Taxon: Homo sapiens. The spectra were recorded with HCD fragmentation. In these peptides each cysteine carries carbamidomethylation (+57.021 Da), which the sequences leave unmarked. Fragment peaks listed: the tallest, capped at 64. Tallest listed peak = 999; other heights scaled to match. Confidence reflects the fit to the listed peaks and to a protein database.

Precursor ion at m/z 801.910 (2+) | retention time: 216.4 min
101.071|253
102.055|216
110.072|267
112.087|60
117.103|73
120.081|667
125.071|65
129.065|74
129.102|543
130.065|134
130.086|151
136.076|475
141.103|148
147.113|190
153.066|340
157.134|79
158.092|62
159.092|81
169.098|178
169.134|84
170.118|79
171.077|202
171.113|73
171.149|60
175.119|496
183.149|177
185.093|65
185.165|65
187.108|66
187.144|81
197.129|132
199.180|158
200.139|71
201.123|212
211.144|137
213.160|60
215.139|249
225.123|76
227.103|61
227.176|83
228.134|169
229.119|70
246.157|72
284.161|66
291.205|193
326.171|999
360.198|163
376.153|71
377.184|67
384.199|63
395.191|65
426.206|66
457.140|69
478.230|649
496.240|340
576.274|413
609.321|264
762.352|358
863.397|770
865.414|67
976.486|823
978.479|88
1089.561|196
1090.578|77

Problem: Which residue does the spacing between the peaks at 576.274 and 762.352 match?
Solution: Gap of 186.078 observed, consistent with residue mass 186.079 for tryptophan (W).

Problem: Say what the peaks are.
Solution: 175.119 [y1 +R], 246.157 [y2 +A], 360.198 [y3 +N], 576.274 [y5 +SE], 762.352 [y6 +W], 863.397 [y7 +T], 976.486 [y8 +I], 1089.561 [y9 +I], 225.123 [b2 +[-17.0265]-QL], 326.171 [b3 +T], 158.092 [y1-NH3], 395.191 [b4-H2O], 496.240 [b5-H2O], 609.321 [b6-H2O], 197.129 [a2], 187.144 [LT-CO internal], 199.180 [II-CO internal], 215.139 [LT internal], 227.176 [II internal], 101.071 [immonium Q], 102.055 [immonium E], 112.087 [immonium R-NH3], 159.092 [immonium W]

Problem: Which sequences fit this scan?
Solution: [-17.0265]-QLTSTIITWSENAR, 99%